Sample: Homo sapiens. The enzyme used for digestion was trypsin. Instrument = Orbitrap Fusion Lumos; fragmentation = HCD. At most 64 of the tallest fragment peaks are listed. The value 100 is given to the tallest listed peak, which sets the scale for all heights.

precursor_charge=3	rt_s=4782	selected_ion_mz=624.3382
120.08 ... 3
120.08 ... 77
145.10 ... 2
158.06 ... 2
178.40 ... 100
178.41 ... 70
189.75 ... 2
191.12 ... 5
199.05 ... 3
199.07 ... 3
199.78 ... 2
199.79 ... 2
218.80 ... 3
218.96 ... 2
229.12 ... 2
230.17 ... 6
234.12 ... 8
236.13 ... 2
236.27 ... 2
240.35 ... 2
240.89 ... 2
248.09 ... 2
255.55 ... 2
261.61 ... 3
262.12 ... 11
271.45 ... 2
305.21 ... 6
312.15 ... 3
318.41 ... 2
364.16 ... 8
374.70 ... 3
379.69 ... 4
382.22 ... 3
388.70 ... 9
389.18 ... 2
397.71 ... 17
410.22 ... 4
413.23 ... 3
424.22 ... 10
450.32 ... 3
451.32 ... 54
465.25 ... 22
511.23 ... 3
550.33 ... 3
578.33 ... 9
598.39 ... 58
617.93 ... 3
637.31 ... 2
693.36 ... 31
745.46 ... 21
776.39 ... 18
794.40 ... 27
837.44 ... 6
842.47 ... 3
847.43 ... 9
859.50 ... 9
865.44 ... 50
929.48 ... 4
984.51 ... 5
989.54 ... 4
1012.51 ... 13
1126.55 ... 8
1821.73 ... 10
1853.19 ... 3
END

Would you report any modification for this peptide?
Yes - a TMTpro tag on the N-terminus, carbamidomethylation on C1 and a TMTpro tag on K10.

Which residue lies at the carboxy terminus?
Residue: lysine (K).

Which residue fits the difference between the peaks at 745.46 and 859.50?
Taking the difference yields 114.04, in agreement with asparagine (N), residue mass 114.04.

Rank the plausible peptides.
[TMTpro]-C[Carbamidomethyl]LDTAFNFFK[TMTpro]
Match confidence: 0.99

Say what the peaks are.
imm. F: 120.08
int. LD: 229.12
int. FN-CO: 234.12
int. FN: 262.12
cleaved tag: 305.21
y1: 451.32
b1: 465.25
a2: 550.33
b2: 578.33
y2: 598.39
b3: 693.36
y3: 745.46
b4-H2O: 776.39
b4: 794.40
a5: 837.44
y4-NH3: 842.47
b5-H2O: 847.43
y4: 859.50
b5: 865.44
a6: 984.51
y5-NH3: 989.54
b6: 1012.51
b7: 1126.55

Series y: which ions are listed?
y1, y2, y3 and y4.